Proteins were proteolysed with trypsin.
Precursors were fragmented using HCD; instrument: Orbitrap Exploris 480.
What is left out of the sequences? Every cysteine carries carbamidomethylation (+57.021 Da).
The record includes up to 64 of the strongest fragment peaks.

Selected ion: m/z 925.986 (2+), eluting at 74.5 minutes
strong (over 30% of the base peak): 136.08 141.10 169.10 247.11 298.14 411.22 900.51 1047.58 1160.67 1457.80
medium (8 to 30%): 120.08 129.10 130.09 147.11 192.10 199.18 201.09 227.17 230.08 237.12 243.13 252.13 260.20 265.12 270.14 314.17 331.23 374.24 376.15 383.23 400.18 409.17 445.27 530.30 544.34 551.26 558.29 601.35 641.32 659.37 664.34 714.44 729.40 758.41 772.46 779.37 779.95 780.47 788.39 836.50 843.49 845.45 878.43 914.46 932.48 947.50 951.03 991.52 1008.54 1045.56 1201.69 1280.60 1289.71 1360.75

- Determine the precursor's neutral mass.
  1849.957 Da; that is (m/z − 1.00728) times 2.

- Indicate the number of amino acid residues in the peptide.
  17 residues long.

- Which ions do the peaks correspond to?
  147.11 (y1 +K), 260.20 (y2 +L), 331.23 (y3 +A), 445.27 (y4 +N), 544.34 (y5 +V), 659.37 (y6 +D), 772.46 (y7 +L), 843.49 (y8 +A), 900.51 (y9 +G), 1047.58 (y10 +F), 1160.67 (y11 +L), 1289.71 (y12 +E), 1360.75 (y13 +A), 1457.80 (y14 +P), 729.40 (y14^2), 265.12 (b2 +YT), 129.10 (y1-H2O), 130.09 (y1-NH3), 247.11 (b2-H2O), 376.15 (b3-H2O), 237.12 (a2), 141.10 (int(PA-CO)), 169.10 (int(PA)), 201.09 (int(AE)), 243.13 (int(EL)), 298.14 (int(EPA)), 314.17 (int(AEL)), 400.18 (int(DVNA)), 411.22 (int(PAEL)), 558.29 (int(PAELF)), 120.08 (imm F), 136.08 (imm Y)

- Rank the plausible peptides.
  YTEPAELFGALDVNALK
Conf.: 0.90

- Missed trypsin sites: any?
  Count: 0.